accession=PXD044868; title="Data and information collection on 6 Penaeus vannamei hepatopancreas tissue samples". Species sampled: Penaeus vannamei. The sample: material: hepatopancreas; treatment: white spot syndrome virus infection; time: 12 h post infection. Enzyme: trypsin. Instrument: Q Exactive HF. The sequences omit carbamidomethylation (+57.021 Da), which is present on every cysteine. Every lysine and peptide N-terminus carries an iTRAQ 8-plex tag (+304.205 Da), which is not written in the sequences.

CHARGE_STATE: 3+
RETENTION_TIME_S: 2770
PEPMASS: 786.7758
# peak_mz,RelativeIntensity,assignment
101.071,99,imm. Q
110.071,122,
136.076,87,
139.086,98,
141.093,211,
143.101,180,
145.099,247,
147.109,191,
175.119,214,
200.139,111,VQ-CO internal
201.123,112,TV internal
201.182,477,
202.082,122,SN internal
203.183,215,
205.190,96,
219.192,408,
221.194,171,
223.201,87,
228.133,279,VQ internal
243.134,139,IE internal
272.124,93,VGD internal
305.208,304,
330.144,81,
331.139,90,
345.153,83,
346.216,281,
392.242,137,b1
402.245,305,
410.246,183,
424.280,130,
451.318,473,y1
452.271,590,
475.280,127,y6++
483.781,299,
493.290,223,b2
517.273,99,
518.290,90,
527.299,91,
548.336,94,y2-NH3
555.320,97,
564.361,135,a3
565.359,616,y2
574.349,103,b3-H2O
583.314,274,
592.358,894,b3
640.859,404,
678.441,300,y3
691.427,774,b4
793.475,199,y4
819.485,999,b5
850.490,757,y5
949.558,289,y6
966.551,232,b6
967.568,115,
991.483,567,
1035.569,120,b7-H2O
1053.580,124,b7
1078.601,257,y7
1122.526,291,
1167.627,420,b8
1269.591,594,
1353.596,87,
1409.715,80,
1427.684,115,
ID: STVVQFSNIEVGDLNK
Reliability: 99%
Runners-up: n/a
Modifications: only the fixed ones | Monoisotopic mass: 2357.3052 Da | Error: +0.2 ppm | Matched intensity: 51% | Bond coverage: 15 of 15 | Precursor neutral mass: 2357.306 Da | Residues whose order the peaks leave open: none